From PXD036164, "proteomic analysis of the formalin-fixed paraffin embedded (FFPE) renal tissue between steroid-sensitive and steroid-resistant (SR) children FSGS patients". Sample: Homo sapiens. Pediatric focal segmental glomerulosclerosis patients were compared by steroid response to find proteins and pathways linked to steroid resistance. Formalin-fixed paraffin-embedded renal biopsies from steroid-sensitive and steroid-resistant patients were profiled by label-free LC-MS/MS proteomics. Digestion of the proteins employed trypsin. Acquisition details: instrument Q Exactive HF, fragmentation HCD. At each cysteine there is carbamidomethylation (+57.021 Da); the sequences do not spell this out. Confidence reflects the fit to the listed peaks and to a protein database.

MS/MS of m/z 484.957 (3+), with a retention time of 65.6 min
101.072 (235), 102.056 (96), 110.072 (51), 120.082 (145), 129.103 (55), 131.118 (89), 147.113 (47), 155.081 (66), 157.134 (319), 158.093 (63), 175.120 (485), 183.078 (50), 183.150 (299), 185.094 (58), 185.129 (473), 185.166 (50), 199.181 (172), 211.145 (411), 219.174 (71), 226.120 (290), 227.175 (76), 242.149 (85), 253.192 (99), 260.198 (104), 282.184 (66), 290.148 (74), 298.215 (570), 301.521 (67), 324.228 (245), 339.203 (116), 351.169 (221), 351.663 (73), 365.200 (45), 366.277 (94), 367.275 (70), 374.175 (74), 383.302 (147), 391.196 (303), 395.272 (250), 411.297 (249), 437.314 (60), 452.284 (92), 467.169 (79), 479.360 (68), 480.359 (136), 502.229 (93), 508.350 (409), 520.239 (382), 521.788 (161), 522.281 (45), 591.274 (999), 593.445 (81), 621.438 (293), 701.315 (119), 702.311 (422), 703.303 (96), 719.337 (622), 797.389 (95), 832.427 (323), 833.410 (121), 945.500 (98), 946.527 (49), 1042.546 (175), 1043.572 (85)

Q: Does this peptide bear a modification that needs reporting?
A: No, nothing to report.

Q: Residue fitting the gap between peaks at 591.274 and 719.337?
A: Difference 128.063, in line with glutamine (Q) (residue mass 128.059).

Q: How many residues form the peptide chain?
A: Number of residues: 13.

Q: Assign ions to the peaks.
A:
101.07: Imm-Q
102.06: Imm-E
157.13: a2
158.09: y1-NH3
175.12: y1
183.15: int. LP-CO
185.13: b2
199.18: int. LL-CO
211.15: int. LP
227.18: int. LL
290.15: y2
298.22: b3
324.23: int. LLP
351.17: y6-H2O++
351.66: y6-NH3++
374.18: y3-NH3
383.30: a4
391.20: y3
411.30: b4
437.31: int. LLPL
480.36: a5
502.23: y4-H2O
508.35: b5
520.24: y4
521.79: y9++
591.27: y5
593.45: a6
621.44: b6
701.32: y6-H2O
702.31: y6-NH3
719.34: y6
832.43: y7
945.50: y8
1042.55: y9

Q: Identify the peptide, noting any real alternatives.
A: IALLPLLQAETDR, high, 99%

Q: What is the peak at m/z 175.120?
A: The ion y1 accounts for m/z 175.120: the last residue (R), charge 1+.